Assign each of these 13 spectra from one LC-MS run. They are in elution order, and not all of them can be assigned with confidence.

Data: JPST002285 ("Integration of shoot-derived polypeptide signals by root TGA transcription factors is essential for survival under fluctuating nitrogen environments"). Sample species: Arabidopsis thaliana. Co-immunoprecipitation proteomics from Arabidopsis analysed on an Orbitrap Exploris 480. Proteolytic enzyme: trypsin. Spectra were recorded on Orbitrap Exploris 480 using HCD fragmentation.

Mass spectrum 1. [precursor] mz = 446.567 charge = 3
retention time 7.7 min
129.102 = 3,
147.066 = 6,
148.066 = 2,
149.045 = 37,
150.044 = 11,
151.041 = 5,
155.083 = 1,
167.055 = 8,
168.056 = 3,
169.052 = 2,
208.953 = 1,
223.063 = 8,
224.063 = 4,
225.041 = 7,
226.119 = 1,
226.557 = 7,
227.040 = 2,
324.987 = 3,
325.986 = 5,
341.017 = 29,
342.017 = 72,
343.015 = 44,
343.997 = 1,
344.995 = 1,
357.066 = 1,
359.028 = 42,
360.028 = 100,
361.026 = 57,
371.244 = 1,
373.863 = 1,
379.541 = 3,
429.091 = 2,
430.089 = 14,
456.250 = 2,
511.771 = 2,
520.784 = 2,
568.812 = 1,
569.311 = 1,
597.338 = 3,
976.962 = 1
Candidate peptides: none found

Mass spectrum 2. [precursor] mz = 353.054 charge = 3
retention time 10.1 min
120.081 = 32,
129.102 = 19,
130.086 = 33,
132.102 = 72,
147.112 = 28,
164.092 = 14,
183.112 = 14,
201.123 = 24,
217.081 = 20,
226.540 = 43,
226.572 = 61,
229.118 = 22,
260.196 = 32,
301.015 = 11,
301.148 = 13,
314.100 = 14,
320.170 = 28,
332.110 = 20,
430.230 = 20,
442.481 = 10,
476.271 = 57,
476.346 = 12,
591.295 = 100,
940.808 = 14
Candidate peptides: unassigned

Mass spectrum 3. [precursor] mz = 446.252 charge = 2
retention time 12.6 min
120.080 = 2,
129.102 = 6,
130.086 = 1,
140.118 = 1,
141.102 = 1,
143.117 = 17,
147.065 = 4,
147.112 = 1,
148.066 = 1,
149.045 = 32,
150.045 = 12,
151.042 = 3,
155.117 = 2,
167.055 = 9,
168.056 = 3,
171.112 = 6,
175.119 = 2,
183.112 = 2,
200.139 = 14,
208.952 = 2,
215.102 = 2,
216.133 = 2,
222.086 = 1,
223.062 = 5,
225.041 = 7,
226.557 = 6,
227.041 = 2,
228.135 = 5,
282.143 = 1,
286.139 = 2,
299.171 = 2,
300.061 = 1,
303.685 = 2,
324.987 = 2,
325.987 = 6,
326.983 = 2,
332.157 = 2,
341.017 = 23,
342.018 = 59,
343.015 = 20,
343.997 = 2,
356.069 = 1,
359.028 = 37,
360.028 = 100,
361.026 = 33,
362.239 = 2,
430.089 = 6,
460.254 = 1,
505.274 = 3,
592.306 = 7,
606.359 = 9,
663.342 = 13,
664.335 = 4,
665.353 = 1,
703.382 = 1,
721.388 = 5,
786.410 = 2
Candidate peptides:
1. AVDPFSKK, very likely
Backbone bonds with an ion: 4 of 7 | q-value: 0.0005 | Stretches of unproven order: A1-V2, P4-F5, S6-K7
Fragment matches: 147.112 is y1; 362.239 is y3; 606.359 is y5; 303.685 is y5++; 721.388 is y6; 171.112 is b2; 286.139 is b3; 129.102 is y1-H2O; 130.086 is y1-NH3; 703.382 is y6-H2O; 143.117 is a2; 120.080 is immonium F

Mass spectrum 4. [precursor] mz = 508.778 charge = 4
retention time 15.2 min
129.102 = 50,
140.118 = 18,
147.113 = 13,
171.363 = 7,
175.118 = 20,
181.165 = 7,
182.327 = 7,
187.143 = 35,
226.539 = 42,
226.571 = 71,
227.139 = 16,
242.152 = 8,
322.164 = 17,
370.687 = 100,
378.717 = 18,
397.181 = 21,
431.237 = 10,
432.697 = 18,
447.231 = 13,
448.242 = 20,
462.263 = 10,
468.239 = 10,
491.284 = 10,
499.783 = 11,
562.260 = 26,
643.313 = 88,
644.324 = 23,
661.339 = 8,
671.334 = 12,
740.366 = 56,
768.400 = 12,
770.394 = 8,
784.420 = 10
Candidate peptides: none found

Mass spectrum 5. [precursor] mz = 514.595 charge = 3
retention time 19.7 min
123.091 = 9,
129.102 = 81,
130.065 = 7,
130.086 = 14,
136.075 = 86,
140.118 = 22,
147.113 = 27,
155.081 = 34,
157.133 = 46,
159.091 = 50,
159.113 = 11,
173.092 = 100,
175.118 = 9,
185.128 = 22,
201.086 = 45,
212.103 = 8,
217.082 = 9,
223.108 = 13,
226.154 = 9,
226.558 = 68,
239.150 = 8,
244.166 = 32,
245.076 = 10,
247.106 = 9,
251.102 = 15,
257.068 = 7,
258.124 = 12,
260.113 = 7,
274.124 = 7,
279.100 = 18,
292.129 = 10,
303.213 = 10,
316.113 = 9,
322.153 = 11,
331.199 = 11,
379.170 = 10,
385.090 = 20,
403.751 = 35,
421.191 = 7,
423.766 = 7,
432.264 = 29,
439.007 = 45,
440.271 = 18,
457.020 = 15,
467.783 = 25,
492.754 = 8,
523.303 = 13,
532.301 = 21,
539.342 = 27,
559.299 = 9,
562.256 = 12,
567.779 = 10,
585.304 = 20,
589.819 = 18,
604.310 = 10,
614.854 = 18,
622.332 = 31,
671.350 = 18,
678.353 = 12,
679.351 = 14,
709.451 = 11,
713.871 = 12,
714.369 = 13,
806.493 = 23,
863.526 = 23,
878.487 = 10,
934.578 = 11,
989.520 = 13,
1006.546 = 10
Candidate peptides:
1. AEYDEAGPGIVHRK, near certain
Backbone bonds with an ion: 11 of 13 | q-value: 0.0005 | Stretches of unproven order: A1-E2, G9-I10
Fragment matches: 147.113 is y1; 303.213 is y2; 440.271 is y3; 539.342 is y4; 709.451 is y6; 806.493 is y7; 403.751 is y7++; 863.526 is y8; 432.264 is y8++; 467.783 is y9++; 532.301 is y10++; 589.819 is y11++; 671.350 is y12++; 201.086 is b2; 129.102 is y1-H2O; 130.086 is y1-NH3; 523.303 is y10-H2O++; 173.092 is a2; 212.103 is GPG internal; 316.113 is DEA internal; 136.075 is immonium Y

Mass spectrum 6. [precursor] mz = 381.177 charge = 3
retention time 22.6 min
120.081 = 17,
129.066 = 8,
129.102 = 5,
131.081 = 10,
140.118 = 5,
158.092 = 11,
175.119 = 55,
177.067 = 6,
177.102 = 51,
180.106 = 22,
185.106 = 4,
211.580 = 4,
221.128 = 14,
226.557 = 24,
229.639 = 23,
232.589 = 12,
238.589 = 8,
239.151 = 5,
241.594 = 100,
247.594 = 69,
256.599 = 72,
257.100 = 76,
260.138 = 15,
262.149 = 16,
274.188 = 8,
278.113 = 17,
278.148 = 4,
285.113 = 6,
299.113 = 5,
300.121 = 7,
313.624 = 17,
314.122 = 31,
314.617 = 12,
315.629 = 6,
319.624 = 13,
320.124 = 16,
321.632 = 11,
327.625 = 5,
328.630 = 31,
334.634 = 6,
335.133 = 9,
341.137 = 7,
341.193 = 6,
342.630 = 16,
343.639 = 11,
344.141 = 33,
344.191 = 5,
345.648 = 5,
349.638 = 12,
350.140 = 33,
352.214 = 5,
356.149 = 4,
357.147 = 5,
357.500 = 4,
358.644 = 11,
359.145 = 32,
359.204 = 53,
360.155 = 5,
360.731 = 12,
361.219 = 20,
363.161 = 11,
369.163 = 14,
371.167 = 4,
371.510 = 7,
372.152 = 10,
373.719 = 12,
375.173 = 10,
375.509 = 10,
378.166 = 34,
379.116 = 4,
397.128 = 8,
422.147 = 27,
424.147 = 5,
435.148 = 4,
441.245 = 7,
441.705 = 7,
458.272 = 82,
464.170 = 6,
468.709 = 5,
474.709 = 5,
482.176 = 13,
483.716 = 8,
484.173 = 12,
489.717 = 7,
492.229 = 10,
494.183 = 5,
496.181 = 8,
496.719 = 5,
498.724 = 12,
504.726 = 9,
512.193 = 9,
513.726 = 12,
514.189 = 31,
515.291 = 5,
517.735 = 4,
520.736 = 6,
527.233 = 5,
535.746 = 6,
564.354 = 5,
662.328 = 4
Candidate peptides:
1. SSSYSSSPSPR, toss-up
Fragment matches: 175.119 is y1; 359.204 is y3; 180.106 is y3++; 512.193 is b5; 158.092 is y1-NH3; 341.193 is y3-H2O; 494.183 is b5-H2O; 375.173 is p-H2O+++; 375.509 is p-H2O+++ M+1

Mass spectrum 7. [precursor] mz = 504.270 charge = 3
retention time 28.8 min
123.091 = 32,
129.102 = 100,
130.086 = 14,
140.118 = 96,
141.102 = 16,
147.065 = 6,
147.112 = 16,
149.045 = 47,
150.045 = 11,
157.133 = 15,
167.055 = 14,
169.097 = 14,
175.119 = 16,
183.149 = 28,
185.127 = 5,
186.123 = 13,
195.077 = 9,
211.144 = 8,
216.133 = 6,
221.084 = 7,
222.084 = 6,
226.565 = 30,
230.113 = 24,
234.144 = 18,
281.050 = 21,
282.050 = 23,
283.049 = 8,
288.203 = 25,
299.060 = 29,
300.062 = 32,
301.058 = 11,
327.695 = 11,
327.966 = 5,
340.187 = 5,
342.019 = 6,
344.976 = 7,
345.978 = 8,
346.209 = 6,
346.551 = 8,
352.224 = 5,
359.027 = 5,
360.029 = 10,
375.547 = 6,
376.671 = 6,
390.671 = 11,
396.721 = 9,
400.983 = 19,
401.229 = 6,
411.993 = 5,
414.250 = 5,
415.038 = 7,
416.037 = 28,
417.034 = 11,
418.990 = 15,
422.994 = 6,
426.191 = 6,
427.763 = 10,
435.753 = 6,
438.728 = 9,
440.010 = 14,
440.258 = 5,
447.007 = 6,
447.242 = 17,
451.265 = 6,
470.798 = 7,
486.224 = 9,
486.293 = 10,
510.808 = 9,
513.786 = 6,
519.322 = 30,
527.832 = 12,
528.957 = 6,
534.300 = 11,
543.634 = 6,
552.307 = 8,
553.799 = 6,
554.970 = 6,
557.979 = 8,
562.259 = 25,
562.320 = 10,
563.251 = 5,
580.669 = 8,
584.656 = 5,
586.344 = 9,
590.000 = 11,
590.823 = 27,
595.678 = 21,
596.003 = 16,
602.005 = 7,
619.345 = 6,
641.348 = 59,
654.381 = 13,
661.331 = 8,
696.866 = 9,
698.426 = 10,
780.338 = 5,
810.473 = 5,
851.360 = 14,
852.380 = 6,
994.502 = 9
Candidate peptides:
1. TQTGPGDRPLAEIR, very likely
Backbone bonds with an ion: 8 of 13 | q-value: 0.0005 | Stretches of unproven order: T1-Q2, G6-D7, P9-E12
Fragment matches: 175.119 is y1; 288.203 is y2; 698.426 is y6; 427.763 is y7++; 513.786 is y9++; 562.320 is y10++; 590.823 is y11++; 641.348 is y12++; 230.113 is b2; 553.799 is y10-NH3++; 696.866 is y13-NH3++

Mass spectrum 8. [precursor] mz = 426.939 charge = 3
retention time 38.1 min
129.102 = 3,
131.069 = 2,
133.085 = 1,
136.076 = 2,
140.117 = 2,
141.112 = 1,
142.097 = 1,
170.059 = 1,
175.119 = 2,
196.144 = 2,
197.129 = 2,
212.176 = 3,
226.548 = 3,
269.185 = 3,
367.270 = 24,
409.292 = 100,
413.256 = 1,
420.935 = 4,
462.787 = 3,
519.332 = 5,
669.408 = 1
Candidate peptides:
1. QILVRPVNIAR, very likely
Backbone bonds with an ion: 5 of 10 | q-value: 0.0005 | Stretches of unproven order: Q1-I2, P6-A10
Fragment matches: 175.119 is y1; 669.408 is y6; 413.256 is y7++; 462.787 is y8++; 519.332 is y9++; 420.935 is p-H2O+++

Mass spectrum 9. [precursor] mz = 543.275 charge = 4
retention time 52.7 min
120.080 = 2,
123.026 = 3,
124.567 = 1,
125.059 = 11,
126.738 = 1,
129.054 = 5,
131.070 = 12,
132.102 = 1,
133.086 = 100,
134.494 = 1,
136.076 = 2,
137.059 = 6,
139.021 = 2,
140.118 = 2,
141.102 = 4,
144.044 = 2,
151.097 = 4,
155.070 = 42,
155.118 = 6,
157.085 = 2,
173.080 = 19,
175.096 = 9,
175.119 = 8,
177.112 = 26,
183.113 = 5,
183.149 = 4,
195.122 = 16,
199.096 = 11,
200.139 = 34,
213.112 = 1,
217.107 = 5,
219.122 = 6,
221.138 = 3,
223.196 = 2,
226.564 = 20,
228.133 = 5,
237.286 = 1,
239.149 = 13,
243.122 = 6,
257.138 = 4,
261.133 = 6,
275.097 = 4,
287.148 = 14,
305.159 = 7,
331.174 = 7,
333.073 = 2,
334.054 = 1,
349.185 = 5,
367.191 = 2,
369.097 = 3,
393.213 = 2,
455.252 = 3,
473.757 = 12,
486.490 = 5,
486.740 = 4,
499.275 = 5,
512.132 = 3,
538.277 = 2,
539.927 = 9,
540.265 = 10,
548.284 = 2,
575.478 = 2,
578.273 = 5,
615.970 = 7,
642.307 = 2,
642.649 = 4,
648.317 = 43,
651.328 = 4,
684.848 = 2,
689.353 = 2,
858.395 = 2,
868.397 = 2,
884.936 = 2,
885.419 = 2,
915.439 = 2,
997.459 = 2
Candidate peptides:
1. NIPLDC(+57.02)RPEELREPFER, near certain
Backbone bonds with an ion: 9 of 16 | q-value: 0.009 | Stretches of unproven order: N1-I2, C6-R7, P8-E9, L11-E13, P14-E16
Fragment matches: 175.119 is y1; 548.284 is y4; 473.757 is y7++; 538.277 is y8++; 651.328 is y10++; 539.927 is y12+++; 578.273 is y13+++; 615.970 is y14+++; 648.317 is y15+++; 486.490 is y15++++; 228.133 is b2; 858.395 is y13-NH3++; 200.139 is a2; 120.080 is immonium F; 486.740 is y15++++ M+1; 540.265 is y12+++ M+1

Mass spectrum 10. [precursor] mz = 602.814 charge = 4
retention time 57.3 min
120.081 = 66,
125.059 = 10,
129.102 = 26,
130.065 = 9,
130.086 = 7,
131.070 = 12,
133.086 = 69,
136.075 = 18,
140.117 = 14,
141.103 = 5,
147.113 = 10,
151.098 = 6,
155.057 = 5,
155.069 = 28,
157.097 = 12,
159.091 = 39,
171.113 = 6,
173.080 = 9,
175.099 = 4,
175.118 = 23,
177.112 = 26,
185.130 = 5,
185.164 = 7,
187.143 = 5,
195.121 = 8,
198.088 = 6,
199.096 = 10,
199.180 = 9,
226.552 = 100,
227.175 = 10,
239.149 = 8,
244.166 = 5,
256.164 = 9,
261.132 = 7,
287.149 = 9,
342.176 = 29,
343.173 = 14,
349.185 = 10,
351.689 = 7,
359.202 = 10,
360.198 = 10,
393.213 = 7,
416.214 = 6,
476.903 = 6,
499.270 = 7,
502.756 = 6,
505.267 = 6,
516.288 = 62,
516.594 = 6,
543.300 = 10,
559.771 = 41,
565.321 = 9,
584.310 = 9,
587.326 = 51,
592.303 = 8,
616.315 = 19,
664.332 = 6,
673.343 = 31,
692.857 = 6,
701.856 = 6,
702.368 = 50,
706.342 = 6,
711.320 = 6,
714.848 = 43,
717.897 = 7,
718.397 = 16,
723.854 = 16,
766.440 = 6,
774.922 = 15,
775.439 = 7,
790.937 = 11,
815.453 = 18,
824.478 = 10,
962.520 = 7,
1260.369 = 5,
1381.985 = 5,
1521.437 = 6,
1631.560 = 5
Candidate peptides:
1. RLTGHHETADINTFLWGVANR, near certain
Backbone bonds with an ion: 11 of 20 | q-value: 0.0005 | Stretches of unproven order: R1-H5, T8-D10, L15-W16, G17-V18, A19-N20
Fragment matches: 175.118 is y1; 360.198 is y3; 516.288 is y5; 815.453 is y7; 962.520 is y8; 565.321 is b5; 702.368 is b6; 351.689 is b6++; 416.214 is b7++; 559.771 is b10++; 616.315 is b11++; 673.343 is b12++; 723.854 is b13++; 343.173 is y3-NH3; 499.270 is y5-NH3; 664.332 is b12-H2O++; 714.848 is b13-H2O++; 342.176 is GVAN internal; 120.081 is immonium F; 159.091 is immonium W

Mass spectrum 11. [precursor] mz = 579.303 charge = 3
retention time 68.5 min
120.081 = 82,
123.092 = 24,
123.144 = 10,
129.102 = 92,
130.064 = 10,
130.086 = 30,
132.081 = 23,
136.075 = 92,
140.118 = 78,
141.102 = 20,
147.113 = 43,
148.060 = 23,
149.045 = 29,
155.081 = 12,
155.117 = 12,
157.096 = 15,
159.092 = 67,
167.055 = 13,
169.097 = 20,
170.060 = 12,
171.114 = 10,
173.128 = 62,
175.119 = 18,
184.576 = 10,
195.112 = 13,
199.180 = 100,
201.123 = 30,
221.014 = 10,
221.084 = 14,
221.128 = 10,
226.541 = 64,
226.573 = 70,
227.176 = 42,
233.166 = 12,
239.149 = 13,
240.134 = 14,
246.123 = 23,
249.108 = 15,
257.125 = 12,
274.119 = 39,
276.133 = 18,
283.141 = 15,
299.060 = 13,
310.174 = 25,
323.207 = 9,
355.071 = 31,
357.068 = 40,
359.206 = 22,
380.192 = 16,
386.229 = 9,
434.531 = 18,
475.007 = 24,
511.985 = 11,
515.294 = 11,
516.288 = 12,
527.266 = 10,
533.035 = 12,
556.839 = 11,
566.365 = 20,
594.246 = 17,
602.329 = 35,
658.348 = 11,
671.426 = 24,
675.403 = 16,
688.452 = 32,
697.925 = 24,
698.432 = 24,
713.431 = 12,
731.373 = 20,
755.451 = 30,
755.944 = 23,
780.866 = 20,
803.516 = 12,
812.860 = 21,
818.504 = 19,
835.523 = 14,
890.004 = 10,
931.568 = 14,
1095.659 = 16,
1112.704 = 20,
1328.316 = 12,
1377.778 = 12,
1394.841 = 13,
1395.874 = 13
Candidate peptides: none found

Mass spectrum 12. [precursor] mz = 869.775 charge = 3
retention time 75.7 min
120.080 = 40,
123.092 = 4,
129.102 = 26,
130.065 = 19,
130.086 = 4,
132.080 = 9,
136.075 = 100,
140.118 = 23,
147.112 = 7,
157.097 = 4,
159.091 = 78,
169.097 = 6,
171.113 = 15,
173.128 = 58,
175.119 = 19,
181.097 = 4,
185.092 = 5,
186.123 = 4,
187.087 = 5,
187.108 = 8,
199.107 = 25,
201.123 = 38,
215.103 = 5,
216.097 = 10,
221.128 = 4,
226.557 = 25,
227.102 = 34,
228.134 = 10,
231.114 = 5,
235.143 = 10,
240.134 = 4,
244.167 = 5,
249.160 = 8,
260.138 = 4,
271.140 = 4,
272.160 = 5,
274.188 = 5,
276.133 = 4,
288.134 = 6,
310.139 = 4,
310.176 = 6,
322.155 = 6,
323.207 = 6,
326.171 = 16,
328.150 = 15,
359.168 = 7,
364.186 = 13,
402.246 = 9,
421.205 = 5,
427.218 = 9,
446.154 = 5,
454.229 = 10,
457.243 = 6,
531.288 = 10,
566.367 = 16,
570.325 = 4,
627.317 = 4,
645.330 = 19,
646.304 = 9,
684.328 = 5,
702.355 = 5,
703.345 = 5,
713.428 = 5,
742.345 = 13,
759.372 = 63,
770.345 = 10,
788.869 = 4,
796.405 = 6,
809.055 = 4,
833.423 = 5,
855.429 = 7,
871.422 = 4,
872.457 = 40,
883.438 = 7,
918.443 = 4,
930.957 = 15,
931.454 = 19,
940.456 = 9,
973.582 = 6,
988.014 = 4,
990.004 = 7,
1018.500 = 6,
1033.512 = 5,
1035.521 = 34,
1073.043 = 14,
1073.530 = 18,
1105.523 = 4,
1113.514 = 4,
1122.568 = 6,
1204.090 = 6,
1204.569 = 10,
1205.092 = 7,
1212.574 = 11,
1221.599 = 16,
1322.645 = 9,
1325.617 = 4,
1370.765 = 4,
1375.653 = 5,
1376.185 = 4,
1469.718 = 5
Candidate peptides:
1. SIYVGNLPGDIREHEIEDIFYK, very likely
Backbone bonds with an ion: 9 of 21 | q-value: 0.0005 | Stretches of unproven order: S1-I2, G5-L7, P8-D10, I11-D18
Fragment matches: 147.112 is y1; 310.176 is y2; 457.243 is y3; 570.325 is y4; 796.405 is y12++; 930.957 is y15++; 1073.043 is y18++; 1122.568 is y19++; 1204.090 is y20++; 201.123 is b2; 364.186 is b3; 129.102 is y1-H2O; 130.086 is y1-NH3; 1035.521 is y17-H2O++; 173.128 is a2; 271.140 is VGN internal; 120.080 is immonium F; 136.075 is immonium Y; 931.454 is y15++ M+1

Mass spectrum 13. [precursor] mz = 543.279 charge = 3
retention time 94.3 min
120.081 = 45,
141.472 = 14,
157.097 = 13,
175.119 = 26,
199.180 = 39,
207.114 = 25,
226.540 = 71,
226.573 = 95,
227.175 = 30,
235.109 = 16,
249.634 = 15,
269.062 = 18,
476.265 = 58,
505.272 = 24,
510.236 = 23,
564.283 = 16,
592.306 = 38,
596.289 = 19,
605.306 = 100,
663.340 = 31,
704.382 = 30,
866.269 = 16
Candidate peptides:
1. SFQFVSDLVEGLMR, very likely
Backbone bonds with an ion: 6 of 13 | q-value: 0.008 | Stretches of unproven order: S1-F2, Q3-F4, V5-L8, G11-M13
Fragment matches: 175.119 is y1; 476.265 is y4; 605.306 is y5; 704.382 is y6; 235.109 is b2; 510.236 is b4; 207.114 is a2; 120.081 is immonium F